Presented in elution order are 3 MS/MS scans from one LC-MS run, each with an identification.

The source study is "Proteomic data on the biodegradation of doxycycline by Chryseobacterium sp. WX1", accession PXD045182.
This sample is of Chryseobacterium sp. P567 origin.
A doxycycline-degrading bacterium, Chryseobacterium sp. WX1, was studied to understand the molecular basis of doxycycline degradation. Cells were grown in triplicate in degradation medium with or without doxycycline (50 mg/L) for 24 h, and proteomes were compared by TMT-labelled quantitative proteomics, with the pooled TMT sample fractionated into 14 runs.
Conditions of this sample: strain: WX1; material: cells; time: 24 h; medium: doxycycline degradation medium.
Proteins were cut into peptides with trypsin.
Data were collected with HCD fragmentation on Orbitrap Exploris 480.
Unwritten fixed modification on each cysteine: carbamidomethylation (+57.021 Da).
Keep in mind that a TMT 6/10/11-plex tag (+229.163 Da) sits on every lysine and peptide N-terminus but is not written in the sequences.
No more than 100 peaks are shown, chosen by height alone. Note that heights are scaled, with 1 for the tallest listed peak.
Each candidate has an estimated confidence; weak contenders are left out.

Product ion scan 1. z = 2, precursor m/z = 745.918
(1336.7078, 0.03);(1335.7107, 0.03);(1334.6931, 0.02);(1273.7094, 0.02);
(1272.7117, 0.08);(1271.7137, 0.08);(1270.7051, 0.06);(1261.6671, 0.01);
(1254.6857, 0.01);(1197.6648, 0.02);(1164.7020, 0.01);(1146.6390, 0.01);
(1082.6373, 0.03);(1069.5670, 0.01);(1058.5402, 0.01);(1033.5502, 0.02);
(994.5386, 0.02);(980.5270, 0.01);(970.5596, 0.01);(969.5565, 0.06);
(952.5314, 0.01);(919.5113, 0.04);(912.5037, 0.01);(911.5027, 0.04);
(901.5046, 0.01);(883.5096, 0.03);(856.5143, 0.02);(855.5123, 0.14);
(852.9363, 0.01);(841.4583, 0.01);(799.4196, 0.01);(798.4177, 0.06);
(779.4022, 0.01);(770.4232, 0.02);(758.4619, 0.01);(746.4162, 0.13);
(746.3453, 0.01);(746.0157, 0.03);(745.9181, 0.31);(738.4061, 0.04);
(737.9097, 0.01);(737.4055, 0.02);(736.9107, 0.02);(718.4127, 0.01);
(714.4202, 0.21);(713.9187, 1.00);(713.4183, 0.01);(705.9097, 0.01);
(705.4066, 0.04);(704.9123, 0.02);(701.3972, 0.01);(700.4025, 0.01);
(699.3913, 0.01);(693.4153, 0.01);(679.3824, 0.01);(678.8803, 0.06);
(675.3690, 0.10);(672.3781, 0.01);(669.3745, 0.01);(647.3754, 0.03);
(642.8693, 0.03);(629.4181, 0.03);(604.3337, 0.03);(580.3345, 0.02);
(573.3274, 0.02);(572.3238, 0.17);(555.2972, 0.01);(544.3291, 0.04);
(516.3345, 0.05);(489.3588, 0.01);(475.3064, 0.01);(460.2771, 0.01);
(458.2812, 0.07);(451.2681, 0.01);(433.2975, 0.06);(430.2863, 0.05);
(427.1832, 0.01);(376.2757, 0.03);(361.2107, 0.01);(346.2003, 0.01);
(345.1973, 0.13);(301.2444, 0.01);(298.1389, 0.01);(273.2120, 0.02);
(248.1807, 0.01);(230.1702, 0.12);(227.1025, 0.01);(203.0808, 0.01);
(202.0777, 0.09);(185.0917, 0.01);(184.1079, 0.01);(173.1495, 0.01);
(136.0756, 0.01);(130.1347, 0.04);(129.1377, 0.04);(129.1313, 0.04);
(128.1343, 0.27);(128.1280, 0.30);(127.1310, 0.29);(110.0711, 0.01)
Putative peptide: DINPELM[Oxidation]GK (prob. 99%)
Explained intensity: 78%
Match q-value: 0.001
Order not shown by the fragments: none
What each peak is: 127.1310: tag reporter, 128.1280: tag reporter, 128.1343: tag reporter, 129.1313: tag reporter, 129.1377: tag reporter, 130.1347: tag reporter, 230.1702: cleaved tag, 345.1973: b1, 346.2003: b1 13C, 376.2757: y1, 430.2863: a2, 433.2975: y2, 458.2812: b2, 516.3345: y3-64, 544.3291: a3, 555.2972: b3-17, 572.3238: b3, 573.3274: b3 13C, 580.3345: y3, 629.4181: y4-64, 669.3745: b4, 693.4153: y4, 713.9187: p-64^2, 714.4202: p-64^2 13C, 736.9107: p-18^2, 745.9181: p^2, 746.4162: p^2 13C, 758.4619: y5-64, 770.4232: a5, 798.4177: b5, 799.4196: b5 13C, 855.5123: y6-64, 856.5143: y6-64 13C, 883.5096: a6, 901.5046: y6-18, 911.5027: b6, 912.5037: b6 13C, 919.5113: y6, 969.5565: y7-64, 970.5596: y7-64 13C, 994.5386: b7-64, 1033.5502: y7, 1058.5402: b7, 1082.6373: y8-64, 1146.6390: y8

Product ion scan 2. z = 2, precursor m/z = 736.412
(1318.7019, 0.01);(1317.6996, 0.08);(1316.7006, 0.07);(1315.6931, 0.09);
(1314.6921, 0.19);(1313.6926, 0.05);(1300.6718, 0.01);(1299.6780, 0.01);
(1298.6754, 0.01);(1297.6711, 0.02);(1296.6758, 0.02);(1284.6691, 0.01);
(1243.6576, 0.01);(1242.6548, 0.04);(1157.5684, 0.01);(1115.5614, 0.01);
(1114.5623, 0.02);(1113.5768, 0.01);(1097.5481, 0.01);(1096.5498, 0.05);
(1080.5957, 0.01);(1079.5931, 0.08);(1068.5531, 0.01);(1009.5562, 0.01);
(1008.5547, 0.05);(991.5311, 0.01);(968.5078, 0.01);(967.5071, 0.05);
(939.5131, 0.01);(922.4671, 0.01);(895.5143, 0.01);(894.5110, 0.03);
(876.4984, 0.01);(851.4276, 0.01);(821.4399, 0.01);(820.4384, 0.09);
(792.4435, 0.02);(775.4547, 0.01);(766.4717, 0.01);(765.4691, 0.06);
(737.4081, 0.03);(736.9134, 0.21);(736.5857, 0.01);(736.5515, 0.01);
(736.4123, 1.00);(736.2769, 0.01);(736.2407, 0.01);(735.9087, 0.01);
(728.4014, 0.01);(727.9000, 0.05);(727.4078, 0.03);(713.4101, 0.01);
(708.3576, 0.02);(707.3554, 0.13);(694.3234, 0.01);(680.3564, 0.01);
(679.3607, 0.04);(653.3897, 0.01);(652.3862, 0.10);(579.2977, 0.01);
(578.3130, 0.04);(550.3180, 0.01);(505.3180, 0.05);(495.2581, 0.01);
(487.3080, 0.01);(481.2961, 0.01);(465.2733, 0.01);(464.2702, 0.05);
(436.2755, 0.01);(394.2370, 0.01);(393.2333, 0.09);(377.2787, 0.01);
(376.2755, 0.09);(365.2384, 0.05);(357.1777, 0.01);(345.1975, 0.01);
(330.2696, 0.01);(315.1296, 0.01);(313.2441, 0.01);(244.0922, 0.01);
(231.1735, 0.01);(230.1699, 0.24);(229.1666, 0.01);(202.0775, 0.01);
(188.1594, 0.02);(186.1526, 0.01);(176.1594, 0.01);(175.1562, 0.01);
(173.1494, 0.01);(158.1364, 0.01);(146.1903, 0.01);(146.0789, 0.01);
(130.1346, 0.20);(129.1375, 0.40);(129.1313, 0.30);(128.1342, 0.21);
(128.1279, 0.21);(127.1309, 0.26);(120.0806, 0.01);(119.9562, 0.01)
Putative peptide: YANEIFEK (prob. 99%)
Explained intensity: 84%
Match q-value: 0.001
Order not shown by the fragments: none
What each peak is: 120.0806: Imm-F, 127.1309: tag reporter, 128.1279: tag reporter, 128.1342: tag reporter, 129.1313: tag reporter, 129.1375: tag reporter, 130.1346: tag reporter, 230.1699: cleaved tag, 231.1735: cleaved tag 13C, 244.0922: internal NE, 315.1296: internal ANE, 357.1777: internal NEI, 365.2384: a1, 376.2755: y1, 377.2787: y1 13C, 393.2333: b1, 394.2370: b1 13C, 436.2755: a2, 464.2702: b2, 465.2733: b2 13C, 487.3080: y2-18, 505.3180: y2, 550.3180: a3, 578.3130: b3, 652.3862: y3, 653.3897: y3 13C, 679.3607: a4, 707.3554: b4, 708.3576: b4 13C, 727.4078: p-18^2, 727.9000: p-17^2, 728.4014: p-17^2 13C, 736.4123: p^2, 736.9134: p^2 13C, 765.4691: y4, 766.4717: y4 13C, 792.4435: a5, 820.4384: b5, 821.4399: b5 13C, 876.4984: y5-18, 894.5110: y5, 895.5143: y5 13C, 939.5131: a6, 967.5071: b6, 968.5078: b6 13C, 991.5311: y6-17, 1008.5547: y6, 1009.5562: y6 13C, 1068.5531: a7, 1079.5931: y7, 1080.5957: y7 13C, 1096.5498: b7, 1097.5481: b7 13C

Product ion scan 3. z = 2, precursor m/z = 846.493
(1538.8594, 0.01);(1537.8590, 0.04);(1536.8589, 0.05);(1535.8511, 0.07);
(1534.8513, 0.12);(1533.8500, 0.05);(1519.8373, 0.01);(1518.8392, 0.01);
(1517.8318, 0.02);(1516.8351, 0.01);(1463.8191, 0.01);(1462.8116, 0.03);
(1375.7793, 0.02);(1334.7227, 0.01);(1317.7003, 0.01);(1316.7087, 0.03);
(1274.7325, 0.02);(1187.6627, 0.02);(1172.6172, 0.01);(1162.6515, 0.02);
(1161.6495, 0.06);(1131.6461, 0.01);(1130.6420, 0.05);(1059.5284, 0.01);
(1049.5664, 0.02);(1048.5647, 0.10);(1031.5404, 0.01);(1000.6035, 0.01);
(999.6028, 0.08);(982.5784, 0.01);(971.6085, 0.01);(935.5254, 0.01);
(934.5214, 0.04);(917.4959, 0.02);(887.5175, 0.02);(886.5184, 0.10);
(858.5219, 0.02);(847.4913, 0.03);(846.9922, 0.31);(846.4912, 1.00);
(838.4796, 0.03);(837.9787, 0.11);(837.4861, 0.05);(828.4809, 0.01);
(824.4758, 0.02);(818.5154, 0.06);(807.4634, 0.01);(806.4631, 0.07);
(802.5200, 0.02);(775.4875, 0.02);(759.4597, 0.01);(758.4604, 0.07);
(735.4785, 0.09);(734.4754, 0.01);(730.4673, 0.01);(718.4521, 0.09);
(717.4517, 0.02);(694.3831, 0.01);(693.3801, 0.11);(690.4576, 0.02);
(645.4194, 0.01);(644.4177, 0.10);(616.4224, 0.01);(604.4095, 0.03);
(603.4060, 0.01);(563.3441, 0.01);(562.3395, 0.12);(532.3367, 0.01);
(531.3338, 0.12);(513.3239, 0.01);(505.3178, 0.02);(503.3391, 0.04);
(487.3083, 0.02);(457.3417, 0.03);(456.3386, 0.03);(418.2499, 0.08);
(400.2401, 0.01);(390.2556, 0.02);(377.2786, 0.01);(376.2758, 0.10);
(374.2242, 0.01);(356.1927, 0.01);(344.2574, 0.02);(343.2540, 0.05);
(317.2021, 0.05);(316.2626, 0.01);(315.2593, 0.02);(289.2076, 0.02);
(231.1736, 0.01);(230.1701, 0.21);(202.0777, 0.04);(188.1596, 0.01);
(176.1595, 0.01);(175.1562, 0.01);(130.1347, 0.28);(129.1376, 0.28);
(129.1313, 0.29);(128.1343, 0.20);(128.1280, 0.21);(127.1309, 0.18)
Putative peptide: STLLNQLMGEK (prob. 99%)
Explained intensity: 81%
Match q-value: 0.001
Order not shown by the fragments: none
What each peak is: 127.1309: tag reporter, 128.1280: tag reporter, 128.1343: tag reporter, 129.1313: tag reporter, 129.1376: tag reporter, 130.1347: tag reporter, 230.1701: cleaved tag, 231.1736: cleaved tag 13C, 289.2076: a1, 317.2021: b1, 356.1927: internal LNQ, 376.2758: y1, 377.2786: y1 13C, 390.2556: a2, 400.2401: b2-18, 418.2499: b2, 487.3083: y2-18, 503.3391: a3, 505.3178: y2, 513.3239: b3-18, 531.3338: b3, 532.3367: b3 13C, 562.3395: y3, 563.3441: y3 13C, 616.4224: a4, 644.4177: b4, 645.4194: b4 13C, 693.3801: y4, 694.3831: y4 13C, 730.4673: a5, 758.4604: b5, 759.4597: b5 13C, 806.4631: y5, 807.4634: y5 13C, 837.4861: p-18^2, 837.9787: p-17^2, 838.4796: p-17^2 13C, 846.4912: p^2, 846.9922: p^2 13C, 847.4913: p^2 13C2, 858.5219: a6, 886.5184: b6, 887.5175: b6 13C, 917.4959: y6-17, 934.5214: y6, 935.5254: y6 13C, 971.6085: a7, 982.5784: b7-17, 999.6028: b7, 1000.6035: b7 13C, 1031.5404: y7-17, 1048.5647: y7, 1049.5664: y7 13C, 1130.6420: b8, 1131.6461: b8 13C, 1161.6495: y8, 1162.6515: y8 13C, 1187.6627: b9, 1274.7325: y9, 1316.7087: b10, 1375.7793: y10